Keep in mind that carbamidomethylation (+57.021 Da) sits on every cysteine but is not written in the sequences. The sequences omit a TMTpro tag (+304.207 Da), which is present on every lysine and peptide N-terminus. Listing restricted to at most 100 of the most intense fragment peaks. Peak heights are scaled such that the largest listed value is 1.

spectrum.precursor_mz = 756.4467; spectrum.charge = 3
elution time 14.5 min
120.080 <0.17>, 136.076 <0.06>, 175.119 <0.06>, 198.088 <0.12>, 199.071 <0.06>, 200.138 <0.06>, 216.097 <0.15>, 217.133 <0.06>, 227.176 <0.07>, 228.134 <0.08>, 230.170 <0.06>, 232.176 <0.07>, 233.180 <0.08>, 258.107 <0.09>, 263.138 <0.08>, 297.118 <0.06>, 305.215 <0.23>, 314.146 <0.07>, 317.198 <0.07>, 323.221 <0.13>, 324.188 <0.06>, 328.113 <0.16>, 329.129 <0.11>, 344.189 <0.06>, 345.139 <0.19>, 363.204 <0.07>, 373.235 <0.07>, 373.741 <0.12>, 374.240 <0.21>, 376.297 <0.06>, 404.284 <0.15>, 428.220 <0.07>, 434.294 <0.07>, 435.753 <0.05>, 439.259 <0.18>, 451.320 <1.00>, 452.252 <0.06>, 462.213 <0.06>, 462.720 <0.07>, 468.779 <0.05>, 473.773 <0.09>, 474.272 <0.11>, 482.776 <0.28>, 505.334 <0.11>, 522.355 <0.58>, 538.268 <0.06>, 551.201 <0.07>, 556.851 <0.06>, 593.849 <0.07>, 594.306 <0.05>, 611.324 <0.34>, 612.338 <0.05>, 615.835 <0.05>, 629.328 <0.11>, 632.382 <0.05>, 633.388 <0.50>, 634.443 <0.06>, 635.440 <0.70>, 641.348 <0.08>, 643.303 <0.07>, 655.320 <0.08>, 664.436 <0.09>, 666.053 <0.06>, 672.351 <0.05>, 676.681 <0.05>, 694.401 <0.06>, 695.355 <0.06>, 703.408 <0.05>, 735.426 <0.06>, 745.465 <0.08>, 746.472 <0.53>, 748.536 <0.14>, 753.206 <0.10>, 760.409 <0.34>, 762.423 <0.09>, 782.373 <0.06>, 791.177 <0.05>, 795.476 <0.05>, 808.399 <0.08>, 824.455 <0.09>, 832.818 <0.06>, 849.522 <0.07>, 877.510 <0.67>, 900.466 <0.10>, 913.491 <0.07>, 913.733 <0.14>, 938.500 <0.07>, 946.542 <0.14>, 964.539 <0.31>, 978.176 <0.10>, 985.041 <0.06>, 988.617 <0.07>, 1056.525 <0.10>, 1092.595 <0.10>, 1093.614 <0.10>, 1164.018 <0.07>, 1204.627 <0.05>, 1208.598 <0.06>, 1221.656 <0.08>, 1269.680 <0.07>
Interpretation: VTQLMSQEANLLLAK
Confidence: 0.99
Mods: only the fixed ones
Formula: C88[13C]14H177N21[15N]4O29S
Monoisotopic mass: 2266.3216 Da
Precursor mass error: -1.5 ppm
Matched intensity: 44%
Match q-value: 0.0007
Source protein: Kinesin-like protein KIF21B (KIF21B, O75037)
Organism: Homo sapiens
Observed mass: 2266.318 Da
Peak assignments: {"cleaved tag": 305.215, "SQE internal": 345.139, "b1": 404.284, "y1-NH3": 434.294, "y1": 451.320, "b2": 505.334, "y2": 522.355, "b3": 633.388, "y3": 635.440, "b4": 746.472, "y4": 748.536, "a5": 849.522, "b5": 877.510, "b6-H2O": 946.542, "b6": 964.539, "b7": 1092.595, "b8-NH3": 1204.627, "b8": 1221.656}

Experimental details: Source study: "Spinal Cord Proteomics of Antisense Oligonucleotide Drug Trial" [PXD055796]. The specimen is from Homo sapiens. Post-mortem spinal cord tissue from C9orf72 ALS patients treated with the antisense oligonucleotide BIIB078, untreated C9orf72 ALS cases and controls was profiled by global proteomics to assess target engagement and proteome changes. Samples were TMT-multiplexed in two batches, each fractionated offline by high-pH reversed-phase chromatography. Recorded for this sample: run type: fraction series; material: spinal cord tissue; extract: high-pH reversed-phase peptide fraction; fraction: 24. Proteolysis: trypsin. Instrument = Orbitrap Astral; fragmentation = HCD.